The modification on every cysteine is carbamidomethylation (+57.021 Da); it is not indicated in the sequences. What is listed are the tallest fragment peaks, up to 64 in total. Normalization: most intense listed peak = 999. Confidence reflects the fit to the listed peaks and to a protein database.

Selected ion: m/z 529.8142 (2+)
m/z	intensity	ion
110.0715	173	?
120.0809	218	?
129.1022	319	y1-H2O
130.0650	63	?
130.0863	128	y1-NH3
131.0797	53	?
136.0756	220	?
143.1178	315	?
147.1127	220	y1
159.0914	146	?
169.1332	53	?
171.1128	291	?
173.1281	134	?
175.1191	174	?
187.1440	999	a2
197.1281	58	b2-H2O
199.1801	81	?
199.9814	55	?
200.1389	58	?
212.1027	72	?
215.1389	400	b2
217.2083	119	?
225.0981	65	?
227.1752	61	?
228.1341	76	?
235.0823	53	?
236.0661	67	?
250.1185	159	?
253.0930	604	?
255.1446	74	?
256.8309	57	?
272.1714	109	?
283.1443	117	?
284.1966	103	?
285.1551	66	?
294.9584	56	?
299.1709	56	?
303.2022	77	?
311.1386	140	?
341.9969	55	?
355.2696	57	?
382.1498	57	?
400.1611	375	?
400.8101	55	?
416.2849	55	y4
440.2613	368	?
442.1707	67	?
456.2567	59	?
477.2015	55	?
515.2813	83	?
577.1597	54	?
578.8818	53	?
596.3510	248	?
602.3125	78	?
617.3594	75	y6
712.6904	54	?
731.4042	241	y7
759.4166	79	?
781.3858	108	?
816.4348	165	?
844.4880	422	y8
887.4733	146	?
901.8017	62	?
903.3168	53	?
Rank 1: TLLNNSGVLK
Certainty: very strong, 99%
Next best: none
Modifications: none | Elemental formula: C46H83N13O15 | Mass error: +0.6 ppm | Matched intensity: 31% | Cleavages seen: 5 of 9 | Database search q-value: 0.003 | Protein's organism: Phaffia rhodozyma | Precursor neutral mass: 1057.614 Da | Order not shown by the fragments: T1-L2, N5-S6, G7-L9
Probably mixed in: GLAGYGVPAPR (2+), giving b2 171.1128, y1 175.1191, y2 272.1714, b4 299.1709, y4 440.2613, y6 596.3510, y7 759.4166, y8 816.4348, y9 887.4733

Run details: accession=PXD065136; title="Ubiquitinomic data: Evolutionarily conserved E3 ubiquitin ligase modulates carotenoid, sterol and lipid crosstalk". Taxon: Phaffia rhodozyma. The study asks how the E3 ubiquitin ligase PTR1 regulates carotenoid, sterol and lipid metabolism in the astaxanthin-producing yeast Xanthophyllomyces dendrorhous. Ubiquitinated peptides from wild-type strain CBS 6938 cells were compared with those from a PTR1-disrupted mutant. Protease for the digest: trypsin. Instrument: Q Exactive HF-X, HCD.